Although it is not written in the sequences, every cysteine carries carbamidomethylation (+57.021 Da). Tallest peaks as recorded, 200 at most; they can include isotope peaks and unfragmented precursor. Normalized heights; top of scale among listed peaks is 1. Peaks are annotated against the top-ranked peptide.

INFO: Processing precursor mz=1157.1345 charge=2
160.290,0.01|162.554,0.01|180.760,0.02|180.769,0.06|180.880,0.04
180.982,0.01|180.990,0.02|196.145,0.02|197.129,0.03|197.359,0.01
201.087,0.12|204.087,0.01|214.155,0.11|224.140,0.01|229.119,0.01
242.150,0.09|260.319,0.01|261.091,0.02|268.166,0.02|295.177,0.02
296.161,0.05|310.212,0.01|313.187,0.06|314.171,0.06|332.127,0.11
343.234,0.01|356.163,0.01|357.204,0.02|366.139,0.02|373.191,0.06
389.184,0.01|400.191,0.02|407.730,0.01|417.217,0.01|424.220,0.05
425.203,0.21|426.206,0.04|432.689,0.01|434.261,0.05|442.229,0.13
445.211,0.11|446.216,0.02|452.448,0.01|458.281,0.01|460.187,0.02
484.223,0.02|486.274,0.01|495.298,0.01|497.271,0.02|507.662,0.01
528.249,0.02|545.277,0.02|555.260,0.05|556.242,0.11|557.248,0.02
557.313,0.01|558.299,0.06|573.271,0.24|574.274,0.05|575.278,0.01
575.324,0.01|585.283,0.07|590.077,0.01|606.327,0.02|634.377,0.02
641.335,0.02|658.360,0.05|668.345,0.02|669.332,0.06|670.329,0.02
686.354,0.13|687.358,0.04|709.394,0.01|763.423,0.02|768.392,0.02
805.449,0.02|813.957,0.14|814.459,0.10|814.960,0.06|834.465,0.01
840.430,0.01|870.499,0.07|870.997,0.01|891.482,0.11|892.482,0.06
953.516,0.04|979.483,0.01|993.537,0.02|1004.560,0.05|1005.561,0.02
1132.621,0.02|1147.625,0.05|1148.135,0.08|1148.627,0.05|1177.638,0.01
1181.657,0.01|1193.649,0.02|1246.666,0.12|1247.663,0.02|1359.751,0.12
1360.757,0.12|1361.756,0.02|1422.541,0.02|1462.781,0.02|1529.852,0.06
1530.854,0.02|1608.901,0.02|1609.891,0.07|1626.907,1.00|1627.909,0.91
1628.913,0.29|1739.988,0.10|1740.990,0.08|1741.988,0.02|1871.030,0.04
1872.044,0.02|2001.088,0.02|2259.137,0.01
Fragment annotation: [(434.261, "y4"), (634.377, "y6"), (763.423, "y7"), (834.465, "y8"), (891.482, "y9"), (1004.560, "y10"), (1132.621, "y11"), (1246.666, "y12"), (1359.751, "y13"), (1529.852, "y15"), (1626.907, "y16"), (813.957, "y16(2+)"), (1739.988, "y17"), (870.499, "y17(2+)"), (1871.030, "y18"), (242.150, "b2"), (313.187, "b3"), (442.229, "b4"), (573.271, "b5"), (686.354, "b6"), (840.430, "b8"), (953.516, "b9"), (558.299, "y11-NH3(2+)"), (1608.901, "y16-H2O"), (1609.891, "y16-NH3"), (805.449, "y16-NH3(2+)"), (224.140, "b2-H2O"), (295.177, "b3-H2O"), (296.161, "b3-NH3"), (424.220, "b4-H2O"), (425.203, "b4-NH3"), (555.260, "b5-H2O"), (556.242, "b5-NH3"), (668.345, "b6-H2O"), (669.332, "b6-NH3"), (214.155, "a2"), (545.277, "a5"), (658.360, "a6"), (1147.625, "precursor-H2O(2+)"), (201.087, "internal AE"), (261.091, "internal EM"), (268.166, "internal LPG"), (314.171, "internal IAE"), (332.127, "internal AEM"), (445.211, "internal IAEM"), (426.206, "b4-NH3 M+1"), (446.216, "internal IAEM M+1"), (557.248, "b5-NH3 M+1"), (574.274, "b5 M+1"), (575.278, "b5 M+2"), (687.358, "b6 M+1"), (814.459, "y16(2+) M+1"), (814.960, "y16(2+) M+2"), (870.997, "y17(2+) M+1"), (892.482, "y9 M+1"), (1005.561, "y10 M+1"), (1148.135, "precursor-H2O(2+) M+1"), (1148.627, "precursor-H2O(2+) M+2"), (1247.663, "y12 M+1"), (1360.757, "y13 M+1"), (1361.756, "y13 M+2"), (1530.854, "y15 M+1"), (1627.909, "y16 M+1"), (1628.913, "y16 M+2"), (1740.990, "y17 M+1"), (1741.988, "y17 M+2"), (1872.044, "y18 M+1")]
Possible peptides:
* QIAEMLPGILNQLGAESLSSLK isolated at M+1 [99%]
Elemental formula: C101H174N26O33S; Theoretical neutral mass: 2311.2457 Da; Matched intensity: 87%; Bonds covered: 16 of 21; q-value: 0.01; Observed mass: 2312.254 Da (M+1 peak); Residues whose order the peaks leave open: Q1-I2, S17-L18, S19-K22

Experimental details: Sample details: organism: Panopea generosa; material: gonad. Digested with trypsin. MS instrument: Q Exactive | fragmentation: HCD.